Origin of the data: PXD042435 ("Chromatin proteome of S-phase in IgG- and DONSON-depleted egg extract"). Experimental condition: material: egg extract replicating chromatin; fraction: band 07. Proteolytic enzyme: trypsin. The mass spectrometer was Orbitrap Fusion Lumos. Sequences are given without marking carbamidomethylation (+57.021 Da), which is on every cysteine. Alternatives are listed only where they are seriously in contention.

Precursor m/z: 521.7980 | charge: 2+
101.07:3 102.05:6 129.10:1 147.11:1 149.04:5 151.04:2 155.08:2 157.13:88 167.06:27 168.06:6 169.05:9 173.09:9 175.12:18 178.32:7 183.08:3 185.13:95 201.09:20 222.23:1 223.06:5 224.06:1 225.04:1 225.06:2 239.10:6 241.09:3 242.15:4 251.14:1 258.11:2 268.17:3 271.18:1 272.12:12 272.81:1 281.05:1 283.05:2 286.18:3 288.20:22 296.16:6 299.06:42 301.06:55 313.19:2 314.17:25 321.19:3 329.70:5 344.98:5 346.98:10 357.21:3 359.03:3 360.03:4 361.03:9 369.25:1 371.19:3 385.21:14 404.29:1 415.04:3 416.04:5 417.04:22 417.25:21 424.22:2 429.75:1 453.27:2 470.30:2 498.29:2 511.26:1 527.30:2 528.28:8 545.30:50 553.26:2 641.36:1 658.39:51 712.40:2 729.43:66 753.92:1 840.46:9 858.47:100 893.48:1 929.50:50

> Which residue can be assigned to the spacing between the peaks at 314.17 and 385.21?
Observed difference: 71.04. Matching residue: alanine (A). Residue mass: 71.04.

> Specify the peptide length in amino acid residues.
9 residues long.

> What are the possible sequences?
1) LAEALQELR | 0.99

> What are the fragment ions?
m/z 101.07: imm Q
m/z 102.05: imm E
m/z 157.13: a2
m/z 173.09: int. AE-28
m/z 175.12: y1
m/z 183.08: int. AE-18
m/z 185.13: b2
m/z 201.09: int. AE
m/z 242.15: int. LQ
m/z 258.11: int. QE
m/z 271.18: y2-17
m/z 272.12: int. AEA
m/z 286.18: a3
m/z 288.20: y2
m/z 296.16: b3-18
m/z 313.19: int. ALQ
m/z 314.17: b3
m/z 321.19: y5-17^2
m/z 329.70: y5^2
m/z 357.21: a4
m/z 371.19: int. LQE
m/z 385.21: b4
m/z 417.25: y3
m/z 498.29: b5
m/z 527.30: y4-18
m/z 528.28: y4-17
m/z 545.30: y4
m/z 658.39: y5
m/z 712.40: y6-17
m/z 729.43: y6
m/z 840.46: y7-18
m/z 858.47: y7
m/z 929.50: y8

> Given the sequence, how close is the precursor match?
Calc. m/z 521.7982, error -0.4 ppm.

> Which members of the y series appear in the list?
y1, y2, y3, y4, y5, y6, y7 and y8.